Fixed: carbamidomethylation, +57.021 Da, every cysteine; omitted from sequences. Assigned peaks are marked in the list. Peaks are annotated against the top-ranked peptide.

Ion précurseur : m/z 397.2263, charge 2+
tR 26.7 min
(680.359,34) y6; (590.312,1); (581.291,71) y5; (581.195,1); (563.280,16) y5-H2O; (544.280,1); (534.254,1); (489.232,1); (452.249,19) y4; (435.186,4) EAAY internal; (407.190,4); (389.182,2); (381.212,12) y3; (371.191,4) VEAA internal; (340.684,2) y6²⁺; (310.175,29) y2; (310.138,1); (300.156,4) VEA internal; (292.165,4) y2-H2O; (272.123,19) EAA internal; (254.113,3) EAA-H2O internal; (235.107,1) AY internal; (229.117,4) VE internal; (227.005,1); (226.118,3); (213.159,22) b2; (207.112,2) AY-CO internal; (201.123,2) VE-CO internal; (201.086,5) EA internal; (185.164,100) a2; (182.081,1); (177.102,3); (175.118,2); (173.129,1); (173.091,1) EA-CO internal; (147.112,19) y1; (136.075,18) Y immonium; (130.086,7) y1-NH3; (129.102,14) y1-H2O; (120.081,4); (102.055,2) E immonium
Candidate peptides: {"LVEAAYK": "99%"}
Modifications: none
Molecular formula: C37H60N8O11
Explained intensity: 93%
Bond coverage: 6 of 6
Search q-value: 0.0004
Order not fixed by the main ion series: none

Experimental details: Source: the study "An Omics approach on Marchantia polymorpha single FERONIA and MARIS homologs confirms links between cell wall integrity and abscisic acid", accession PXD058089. Sample organism: Marchantia polymorpha. Experimental condition: run type: fraction series; material: thallus with rhizoids; pooled conditions: Tak-1, Tak-2, Mpfer-1, Mpmri-1; extract: strong cation exchange fractionation; fraction: SCX fraction 6. Peptides were produced with trypsin as the protease. Mass spectrometer: Q Exactive Plus. Fragmentation method: HCD.